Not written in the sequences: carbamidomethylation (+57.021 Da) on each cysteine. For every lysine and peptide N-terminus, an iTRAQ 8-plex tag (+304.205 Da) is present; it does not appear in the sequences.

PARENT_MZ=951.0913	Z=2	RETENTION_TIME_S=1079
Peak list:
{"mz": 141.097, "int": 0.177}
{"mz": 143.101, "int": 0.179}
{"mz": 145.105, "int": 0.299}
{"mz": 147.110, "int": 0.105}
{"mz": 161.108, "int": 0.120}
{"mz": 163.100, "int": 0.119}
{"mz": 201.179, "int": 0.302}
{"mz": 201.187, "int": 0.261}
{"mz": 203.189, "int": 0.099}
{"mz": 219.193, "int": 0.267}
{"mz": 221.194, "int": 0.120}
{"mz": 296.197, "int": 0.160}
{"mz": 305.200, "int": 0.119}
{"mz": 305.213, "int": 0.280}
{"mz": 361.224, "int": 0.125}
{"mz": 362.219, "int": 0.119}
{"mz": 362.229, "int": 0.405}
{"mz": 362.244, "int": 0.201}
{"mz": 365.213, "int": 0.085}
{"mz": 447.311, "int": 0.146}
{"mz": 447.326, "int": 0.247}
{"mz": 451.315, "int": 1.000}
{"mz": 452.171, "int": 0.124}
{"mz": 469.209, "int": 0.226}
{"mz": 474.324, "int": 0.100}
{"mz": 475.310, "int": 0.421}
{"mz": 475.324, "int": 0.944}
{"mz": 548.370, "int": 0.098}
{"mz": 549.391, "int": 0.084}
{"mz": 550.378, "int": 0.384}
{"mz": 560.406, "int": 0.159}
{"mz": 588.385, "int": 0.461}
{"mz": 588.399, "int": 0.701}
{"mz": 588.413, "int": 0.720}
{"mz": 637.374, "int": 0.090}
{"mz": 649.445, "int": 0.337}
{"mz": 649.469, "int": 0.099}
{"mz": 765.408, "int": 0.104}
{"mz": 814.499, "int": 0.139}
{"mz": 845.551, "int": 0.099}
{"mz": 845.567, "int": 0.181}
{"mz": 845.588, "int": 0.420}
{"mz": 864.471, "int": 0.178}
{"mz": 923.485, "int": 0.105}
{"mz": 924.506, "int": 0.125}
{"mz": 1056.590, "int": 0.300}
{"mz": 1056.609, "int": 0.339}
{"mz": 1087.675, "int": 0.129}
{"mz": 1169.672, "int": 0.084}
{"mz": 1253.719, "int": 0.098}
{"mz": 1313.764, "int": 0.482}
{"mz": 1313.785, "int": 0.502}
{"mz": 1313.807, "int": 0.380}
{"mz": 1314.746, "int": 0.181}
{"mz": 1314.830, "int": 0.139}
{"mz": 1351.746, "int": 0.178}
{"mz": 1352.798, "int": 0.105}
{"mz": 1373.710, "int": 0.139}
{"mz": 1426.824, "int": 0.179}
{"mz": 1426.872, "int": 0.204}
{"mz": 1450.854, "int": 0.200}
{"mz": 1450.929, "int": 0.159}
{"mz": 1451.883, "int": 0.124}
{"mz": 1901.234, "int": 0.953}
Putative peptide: GILPENQPVVVK
Assignment confidence: 0.99
Modifications: only the fixed ones; Calculated monoisotopic mass: 1900.1607 Da; Mass error: +3.9 ppm; Explained intensity: 39%; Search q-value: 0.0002; Species: Arachis hypogaea; Order not shown by the fragments: P4-E5, N6-Q7, P8-V9
Assignments:
296.197 → int(PVV)
305.213 → whole tag
362.229 → b1
447.326 → a2
451.315 → y1
475.324 → b2
550.378 → y2
560.406 → a3
588.399 → b3
649.445 → y3
814.499 → b5
845.567 → y5
1056.590 → b7
1087.675 → y7
1313.764 → y9
1426.872 → y10
1450.854 → b11

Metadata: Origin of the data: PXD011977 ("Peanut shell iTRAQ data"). Taxonomy: Arachis hypogaea. Recorded for this sample: run type: fraction series; material: shell; extract: high-pH reversed-phase peptide fraction; itraq channels: mixed treatment conditions. For digestion, trypsin was used. Mass spectrometer: TripleTOF 5600.